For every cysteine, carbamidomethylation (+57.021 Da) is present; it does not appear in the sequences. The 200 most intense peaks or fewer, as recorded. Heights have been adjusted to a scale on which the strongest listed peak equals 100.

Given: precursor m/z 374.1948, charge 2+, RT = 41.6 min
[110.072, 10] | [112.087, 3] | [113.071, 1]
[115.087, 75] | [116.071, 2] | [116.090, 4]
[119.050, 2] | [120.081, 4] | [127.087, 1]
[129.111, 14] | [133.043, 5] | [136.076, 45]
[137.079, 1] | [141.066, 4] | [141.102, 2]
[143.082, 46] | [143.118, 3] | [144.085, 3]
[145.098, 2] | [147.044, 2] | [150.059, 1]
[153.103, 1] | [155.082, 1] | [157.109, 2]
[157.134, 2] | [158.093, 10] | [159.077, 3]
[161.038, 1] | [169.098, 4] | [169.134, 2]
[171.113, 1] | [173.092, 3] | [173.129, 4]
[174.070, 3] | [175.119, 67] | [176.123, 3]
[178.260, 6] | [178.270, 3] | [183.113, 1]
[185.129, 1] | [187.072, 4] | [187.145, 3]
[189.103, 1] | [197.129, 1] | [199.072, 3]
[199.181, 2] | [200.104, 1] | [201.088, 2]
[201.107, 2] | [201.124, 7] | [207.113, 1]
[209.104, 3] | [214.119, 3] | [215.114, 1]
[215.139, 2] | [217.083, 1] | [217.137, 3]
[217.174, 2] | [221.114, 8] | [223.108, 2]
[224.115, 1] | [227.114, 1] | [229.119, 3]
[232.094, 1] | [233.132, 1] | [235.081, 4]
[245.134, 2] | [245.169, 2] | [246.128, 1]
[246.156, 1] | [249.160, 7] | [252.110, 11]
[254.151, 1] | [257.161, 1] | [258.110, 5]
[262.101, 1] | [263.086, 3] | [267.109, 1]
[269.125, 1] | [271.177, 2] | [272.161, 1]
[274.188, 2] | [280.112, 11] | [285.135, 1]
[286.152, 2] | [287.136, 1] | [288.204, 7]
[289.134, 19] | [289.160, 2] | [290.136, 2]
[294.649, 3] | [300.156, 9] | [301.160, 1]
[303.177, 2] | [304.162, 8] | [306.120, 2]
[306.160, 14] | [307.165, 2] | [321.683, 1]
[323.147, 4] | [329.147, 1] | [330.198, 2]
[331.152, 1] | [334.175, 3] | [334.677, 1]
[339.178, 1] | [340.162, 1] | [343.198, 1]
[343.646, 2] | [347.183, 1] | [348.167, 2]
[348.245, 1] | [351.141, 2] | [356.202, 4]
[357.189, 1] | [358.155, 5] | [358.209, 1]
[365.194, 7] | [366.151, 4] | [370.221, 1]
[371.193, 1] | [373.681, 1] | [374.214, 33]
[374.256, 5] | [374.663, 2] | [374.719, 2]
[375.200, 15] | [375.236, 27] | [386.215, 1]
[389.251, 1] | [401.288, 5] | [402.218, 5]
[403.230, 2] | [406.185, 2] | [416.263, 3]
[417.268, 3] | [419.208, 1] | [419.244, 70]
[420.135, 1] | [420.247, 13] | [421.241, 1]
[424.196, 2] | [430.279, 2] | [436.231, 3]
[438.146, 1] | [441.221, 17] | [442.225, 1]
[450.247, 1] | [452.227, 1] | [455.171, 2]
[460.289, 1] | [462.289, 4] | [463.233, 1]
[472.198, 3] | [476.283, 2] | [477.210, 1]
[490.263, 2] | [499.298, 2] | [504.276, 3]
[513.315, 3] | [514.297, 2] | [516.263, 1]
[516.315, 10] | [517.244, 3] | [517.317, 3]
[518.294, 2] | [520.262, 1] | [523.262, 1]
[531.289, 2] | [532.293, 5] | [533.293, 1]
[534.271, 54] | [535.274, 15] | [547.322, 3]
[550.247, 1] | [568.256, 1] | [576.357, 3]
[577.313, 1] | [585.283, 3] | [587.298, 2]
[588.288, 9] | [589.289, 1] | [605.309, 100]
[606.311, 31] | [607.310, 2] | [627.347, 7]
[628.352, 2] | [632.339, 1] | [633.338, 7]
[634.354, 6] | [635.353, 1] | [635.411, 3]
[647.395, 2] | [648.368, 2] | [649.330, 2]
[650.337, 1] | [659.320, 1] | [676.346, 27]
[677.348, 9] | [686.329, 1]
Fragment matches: 112.087 (imm R-NH3) | 115.087 (a2) | 116.090 (a2 M+1) | 143.082 (b2) | 144.085 (b2 M+1) | 157.109 (y1-H2O) | 158.093 (y1-NH3) | 159.077 (internal AD-CO) | 175.119 (y1) | 176.123 (y1 M+1) | 187.072 (internal AD) | 201.124 (internal DI-CO) | 214.119 (b3) | 217.137 (internal IM-CO) | 229.119 (internal DI) | 245.134 (internal IM) | 258.110 (internal AAD) | 289.134 (y2-NH3) | 290.136 (y2-NH3 M+1) | 300.156 (internal ADI) | 301.160 (internal ADI M+1) | 306.160 (y2) | 307.165 (y2 M+1) | 329.147 (b4) | 371.193 (internal AADI) | 402.218 (y3-NH3) | 419.244 (y3) | 420.247 (y3 M+1) | 516.263 (y4-H2O) | 517.244 (y4-NH3) | 534.271 (y4) | 535.274 (y4 M+1) | 587.298 (y5-H2O) | 588.288 (y5-NH3) | 589.289 (y5-NH3 M+1) | 605.309 (y5) | 606.311 (y5 M+1) | 607.310 (y5 M+2) | 659.320 (y6-NH3) | 676.346 (y6) | 677.348 (y6 M+1)
Rank 1: AAADIMR
Confidence: confident, 99%
Runners-up: none found
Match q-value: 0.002 | Source protein: Probable intracellular PHB depolymerase protein (RHE_CH00017, Q2KE86) | Location: 18-24 | Stretches of unproven order: none

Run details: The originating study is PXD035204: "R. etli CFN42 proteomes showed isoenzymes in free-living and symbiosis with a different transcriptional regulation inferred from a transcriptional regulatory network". The biological material was derived from Rhizobium etli CFN 42. Sample conditions: strain: CFN42; material: free-living cells; setting: free-living culture; time: 6 h growth; medium: minimal medium with ammonium chloride and succinate. The protease here was trypsin. MS/MS on LTQ, fragmentation by HCD.